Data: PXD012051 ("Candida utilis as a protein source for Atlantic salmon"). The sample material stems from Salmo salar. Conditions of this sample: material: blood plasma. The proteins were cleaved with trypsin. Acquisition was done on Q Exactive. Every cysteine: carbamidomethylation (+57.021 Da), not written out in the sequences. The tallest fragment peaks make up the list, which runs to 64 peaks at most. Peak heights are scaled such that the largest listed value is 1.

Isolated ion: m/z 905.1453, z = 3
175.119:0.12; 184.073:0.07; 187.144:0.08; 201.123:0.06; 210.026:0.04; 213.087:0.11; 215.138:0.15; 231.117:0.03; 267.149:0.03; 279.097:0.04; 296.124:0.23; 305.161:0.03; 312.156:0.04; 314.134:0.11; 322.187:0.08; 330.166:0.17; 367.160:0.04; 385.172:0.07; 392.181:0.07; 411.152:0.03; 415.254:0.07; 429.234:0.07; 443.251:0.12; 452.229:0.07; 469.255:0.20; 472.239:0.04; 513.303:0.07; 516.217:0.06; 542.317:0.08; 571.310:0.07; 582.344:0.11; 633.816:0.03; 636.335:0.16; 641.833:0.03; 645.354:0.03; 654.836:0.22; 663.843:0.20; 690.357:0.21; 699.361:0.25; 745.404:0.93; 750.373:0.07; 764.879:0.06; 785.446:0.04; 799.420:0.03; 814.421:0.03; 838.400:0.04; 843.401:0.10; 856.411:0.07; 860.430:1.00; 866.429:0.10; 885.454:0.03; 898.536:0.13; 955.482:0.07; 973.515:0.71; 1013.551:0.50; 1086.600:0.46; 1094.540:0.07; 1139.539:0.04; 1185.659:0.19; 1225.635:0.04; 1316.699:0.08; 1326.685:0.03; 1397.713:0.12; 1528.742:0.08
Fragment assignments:
y1 +R: 175.119
y2 +F: 322.187
y3 +F: 469.255
y4 +I: 582.344
y5 +Y: 745.404
y6 +N[Deamidated]: 860.430
y7 +I: 973.515
y8 +L: 1086.600
y9 +V: 1185.659
y10 +M: 1316.699
b2 +IT: 215.138
b3 +D: 330.166
b4 +I: 443.251
b5 +V: 542.317
b7 +KD: 785.446
b8 +L: 898.536
b9 +D: 1013.551
b11 +PD: 1225.635
b12 +T: 1326.685
b12^2: 663.843
b13 +A: 1397.713
b13^2: 699.361
b14 +M: 1528.742
b14^2: 764.879
b15^2 +V: 814.421
y2-NH3: 305.161
y3-NH3: 452.229
y6-NH3: 843.401
b3-H2O: 312.156
b12-H2O^2: 654.836
b13-H2O^2: 690.357
a2: 187.144
a4: 415.254
internal DP: 213.087
internal MV: 231.117
internal N[Deamidated]Y: 279.097
internal PDT-H2O: 296.124
internal PDT: 314.134
internal PDTA: 385.172
internal IN[Deamidated]Y: 392.181
internal TDIV: 429.234
internal KDLD: 472.239
Putative peptide: ITDIVKDLDPDTAMVLIN[Deamidated]YIFFR, high, 99%
Calculated monoisotopic mass: 2712.4084 Da
Precursor error: +2.1 ppm
Explained intensity: 86%
Cleavages seen: 19 of 22